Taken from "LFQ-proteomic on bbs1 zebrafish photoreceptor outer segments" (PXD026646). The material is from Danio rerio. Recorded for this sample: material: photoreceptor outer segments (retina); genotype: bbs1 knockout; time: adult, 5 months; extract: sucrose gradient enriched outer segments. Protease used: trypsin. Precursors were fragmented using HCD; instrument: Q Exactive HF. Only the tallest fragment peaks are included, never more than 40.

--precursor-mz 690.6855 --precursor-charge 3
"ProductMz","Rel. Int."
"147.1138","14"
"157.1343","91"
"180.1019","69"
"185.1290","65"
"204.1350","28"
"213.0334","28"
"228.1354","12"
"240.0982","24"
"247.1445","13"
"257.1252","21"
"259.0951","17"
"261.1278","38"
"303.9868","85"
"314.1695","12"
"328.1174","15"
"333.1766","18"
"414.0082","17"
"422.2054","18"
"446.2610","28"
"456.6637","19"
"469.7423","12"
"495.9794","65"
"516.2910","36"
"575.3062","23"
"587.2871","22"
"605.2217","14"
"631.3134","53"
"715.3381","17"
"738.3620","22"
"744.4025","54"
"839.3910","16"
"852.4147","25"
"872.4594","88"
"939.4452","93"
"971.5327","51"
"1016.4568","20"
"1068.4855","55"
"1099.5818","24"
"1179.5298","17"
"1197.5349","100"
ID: IM(+15.99)PTQQQQQVQLDAQAAR
How sure: 0.99
Mods: oxidation on M2 | Molecular formula: C85H144N28O30S | Error: +1.1 ppm | Cleavages seen: 9 of 17 | Source protein: Toll-interacting protein (tollip, Q7ZV43) | Location: 24-41 | Neutral mass: 2069.035 Da
Fragment ions: [(261.13, "b2"), (516.29, "y5"), (587.29, "b5"), (631.31, "y6"), (715.34, "b6"), (744.40, "y7"), (872.46, "y8"), (971.53, "y9"), (1099.58, "y10")]
Looks chimeric with: ALEESNYELEGK (2+), giving y1 147.11, b2 185.13, y2 204.14, b3 314.17, y3 333.18, y4 446.26, y5 575.31, y7 852.41, y8 939.45, y9 1068.49, y10 1197.53